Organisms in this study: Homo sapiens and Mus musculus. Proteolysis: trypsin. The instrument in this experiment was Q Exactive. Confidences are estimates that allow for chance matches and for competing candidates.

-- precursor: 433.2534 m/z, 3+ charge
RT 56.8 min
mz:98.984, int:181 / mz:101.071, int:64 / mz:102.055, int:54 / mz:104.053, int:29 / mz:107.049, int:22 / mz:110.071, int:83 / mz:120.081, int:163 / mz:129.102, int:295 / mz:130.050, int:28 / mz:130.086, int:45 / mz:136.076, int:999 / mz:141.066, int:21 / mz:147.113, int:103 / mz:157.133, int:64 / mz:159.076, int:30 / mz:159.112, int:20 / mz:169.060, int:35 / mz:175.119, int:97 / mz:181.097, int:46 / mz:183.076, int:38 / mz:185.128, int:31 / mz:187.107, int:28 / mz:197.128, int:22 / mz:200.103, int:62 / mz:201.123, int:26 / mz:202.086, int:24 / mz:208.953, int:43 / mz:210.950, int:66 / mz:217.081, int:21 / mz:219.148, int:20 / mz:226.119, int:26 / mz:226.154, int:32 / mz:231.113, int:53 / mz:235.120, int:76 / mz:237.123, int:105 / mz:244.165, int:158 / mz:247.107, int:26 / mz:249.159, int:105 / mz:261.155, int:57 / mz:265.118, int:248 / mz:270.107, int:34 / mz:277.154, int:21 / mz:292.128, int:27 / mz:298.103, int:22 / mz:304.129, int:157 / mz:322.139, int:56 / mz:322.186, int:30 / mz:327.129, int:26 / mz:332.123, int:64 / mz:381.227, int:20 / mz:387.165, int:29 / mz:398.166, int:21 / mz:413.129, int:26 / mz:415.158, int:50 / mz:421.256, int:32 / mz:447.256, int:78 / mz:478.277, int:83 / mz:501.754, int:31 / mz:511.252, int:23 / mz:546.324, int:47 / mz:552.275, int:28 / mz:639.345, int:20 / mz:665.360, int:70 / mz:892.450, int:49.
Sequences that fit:
#1 LKPGDQLVSVNK, probability 90%
Theoretical neutral mass: 1296.7402 Da; Share of listed intensity explained: 15%; Bond coverage: 5 of 11; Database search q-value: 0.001; Observed mass: 1296.738 Da; Stretches of unproven order: L1-Q6, S9-V10
Ions assigned: 101.071 Imm-Q, 129.102 y(1)-H2O, 130.086 y(1)-NH3, 147.113 y(1), 261.155 y(2), 447.256 y(4), 546.324 y(5), 639.345 b(6)